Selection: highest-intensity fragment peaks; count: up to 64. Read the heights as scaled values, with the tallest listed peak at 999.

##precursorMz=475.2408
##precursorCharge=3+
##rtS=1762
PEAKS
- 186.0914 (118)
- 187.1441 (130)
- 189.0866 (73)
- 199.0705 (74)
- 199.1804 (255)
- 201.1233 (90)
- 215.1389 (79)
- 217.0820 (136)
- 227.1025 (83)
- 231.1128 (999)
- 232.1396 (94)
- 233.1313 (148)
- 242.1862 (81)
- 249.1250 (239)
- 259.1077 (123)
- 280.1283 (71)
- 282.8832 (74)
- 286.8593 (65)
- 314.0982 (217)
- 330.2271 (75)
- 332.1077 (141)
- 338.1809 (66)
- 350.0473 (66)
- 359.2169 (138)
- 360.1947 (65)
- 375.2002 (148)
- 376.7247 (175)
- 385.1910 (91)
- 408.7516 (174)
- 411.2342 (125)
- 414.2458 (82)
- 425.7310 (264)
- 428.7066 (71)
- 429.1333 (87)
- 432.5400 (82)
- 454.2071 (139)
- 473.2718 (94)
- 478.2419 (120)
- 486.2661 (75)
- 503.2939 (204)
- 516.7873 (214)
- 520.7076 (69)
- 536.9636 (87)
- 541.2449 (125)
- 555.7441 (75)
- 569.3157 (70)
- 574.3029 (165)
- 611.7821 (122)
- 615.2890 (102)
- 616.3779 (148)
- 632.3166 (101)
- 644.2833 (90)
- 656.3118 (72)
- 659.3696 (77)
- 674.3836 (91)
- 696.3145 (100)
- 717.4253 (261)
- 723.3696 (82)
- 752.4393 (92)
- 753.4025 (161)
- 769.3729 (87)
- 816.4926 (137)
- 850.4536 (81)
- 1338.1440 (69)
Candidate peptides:
- EFDSEVTIKNNK, probability 99%
Elemental formula: C61H98N16O23 | Precursor mass error: +1.1 ppm | Explained intensity: 30% | Bonds covered: 8 of 11 | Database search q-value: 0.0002 | Protein match: Ribonuclease Y (rny, Q8KEF5) | Protein positions: 76-87 | Observed mass: 1422.701 Da | Order not shown by the fragments: E1-F2, N10-K12
Matched peaks:
249.1250	a(2)+
259.1077	b(2)-H2O+
314.0982	DSE-H2O internal
332.1077	DSE internal
359.2169	y(6)++
375.2002	y(3)+
408.7516	y(7)++
473.2718	y(8)++
486.2661	y(4)-NH3+
503.2939	y(4)+
516.7873	y(9)++
574.3029	y(10)++
616.3779	y(5)+
717.4253	y(6)+
816.4926	y(7)+

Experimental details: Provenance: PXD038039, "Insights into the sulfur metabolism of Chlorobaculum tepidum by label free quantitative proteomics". The sample comes from Chlorobaculum tepidum TLS. Experimental condition: material: extracellular sulfur globules; time: 40 hours post incubation. Proteins were subjected to digestion with trypsin. Precursor fragmentation: HCD.